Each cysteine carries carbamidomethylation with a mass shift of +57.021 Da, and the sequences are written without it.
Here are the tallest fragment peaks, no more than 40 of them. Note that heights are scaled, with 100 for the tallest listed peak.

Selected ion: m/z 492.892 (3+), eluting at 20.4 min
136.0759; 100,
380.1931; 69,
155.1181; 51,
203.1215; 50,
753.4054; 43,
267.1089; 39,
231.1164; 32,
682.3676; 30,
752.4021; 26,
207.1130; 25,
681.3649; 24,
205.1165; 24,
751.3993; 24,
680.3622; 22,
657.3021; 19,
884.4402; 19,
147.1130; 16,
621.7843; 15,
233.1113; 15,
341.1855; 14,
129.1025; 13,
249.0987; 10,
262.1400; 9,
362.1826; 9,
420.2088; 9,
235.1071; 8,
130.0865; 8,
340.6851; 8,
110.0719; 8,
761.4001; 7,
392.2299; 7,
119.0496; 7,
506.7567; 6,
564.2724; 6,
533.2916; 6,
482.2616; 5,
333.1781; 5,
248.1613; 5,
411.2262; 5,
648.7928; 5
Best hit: YADDNHDILSADK
Chance of being right: 0.99
Explained intensity: 33%
Backbone bonds with an ion: 10 of 12
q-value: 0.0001
Protein: Soluble pyridine nucleotide transhydrogenase (sthA, Q7MBG9)
Residues: 128-140
Interpreted peaks: y1 147.1130, y2 262.1400, y3 333.1781, y4 420.2088, y5 533.2916, y7 761.4001, y9++ 506.7567, y10++ 564.2724, y11++ 621.7843, y12++ 657.3021, b2 235.1071, y1-H2O 129.1025, y1-NH3 130.0865, y12-NH3++ 648.7928, a2 207.1130, imm. H 110.0719, imm. Y 136.0759

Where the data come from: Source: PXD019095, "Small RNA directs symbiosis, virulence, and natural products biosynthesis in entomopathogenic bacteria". The sample material stems from Photorhabdus laumondii. Digestion protease: trypsin. Instrument used: Q Exactive.